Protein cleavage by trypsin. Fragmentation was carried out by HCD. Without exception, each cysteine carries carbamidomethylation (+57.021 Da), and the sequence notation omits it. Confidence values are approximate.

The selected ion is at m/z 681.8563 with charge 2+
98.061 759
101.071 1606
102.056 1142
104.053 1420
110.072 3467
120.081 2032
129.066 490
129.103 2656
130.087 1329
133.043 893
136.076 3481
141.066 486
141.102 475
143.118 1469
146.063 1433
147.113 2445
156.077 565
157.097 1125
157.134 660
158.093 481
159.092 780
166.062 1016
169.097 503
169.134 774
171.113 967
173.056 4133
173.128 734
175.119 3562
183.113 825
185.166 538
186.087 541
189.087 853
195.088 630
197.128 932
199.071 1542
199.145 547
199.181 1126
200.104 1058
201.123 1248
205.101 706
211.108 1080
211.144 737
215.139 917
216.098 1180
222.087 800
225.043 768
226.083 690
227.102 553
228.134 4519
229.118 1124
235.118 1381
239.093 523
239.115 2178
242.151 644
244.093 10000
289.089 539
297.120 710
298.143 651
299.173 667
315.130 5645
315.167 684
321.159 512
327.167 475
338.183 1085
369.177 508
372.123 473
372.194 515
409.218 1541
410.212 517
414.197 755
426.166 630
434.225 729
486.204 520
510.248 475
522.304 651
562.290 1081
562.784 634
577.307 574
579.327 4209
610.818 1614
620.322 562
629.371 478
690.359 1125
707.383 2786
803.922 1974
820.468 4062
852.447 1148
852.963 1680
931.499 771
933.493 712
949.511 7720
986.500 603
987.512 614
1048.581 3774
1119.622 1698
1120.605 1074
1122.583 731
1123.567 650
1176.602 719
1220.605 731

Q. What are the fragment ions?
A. {"175.119": "y1", "338.183": "y2", "409.218": "y3", "522.304": "y4", "579.327": "y5", "707.383": "y6", "820.468": "y7", "949.511": "y8", "1048.581": "y9", "1119.622": "y10", "173.056": "b2", "244.093": "b3", "315.130": "b4", "414.197": "b5", "158.093": "y1-NH3", "321.159": "y2-NH3", "690.359": "y6-NH3", "931.499": "y8-H2O", "226.083": "b3-H2O", "297.120": "b4-H2O", "216.098": "a3", "129.066": "int GA", "143.118": "int AV-CO", "171.113": "int AV", "186.087": "int QG", "200.104": "int GAA", "201.123": "int VE-CO", "211.108": "int VE-H2O", "229.118": "int VE", "242.151": "int LQ", "299.173": "int LQG", "101.071": "Imm-Q", "102.056": "Imm-E", "136.076": "Imm-Y"}

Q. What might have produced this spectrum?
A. DGAAVELQGLAYR (confident, 99%)

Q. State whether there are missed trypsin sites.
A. There are none.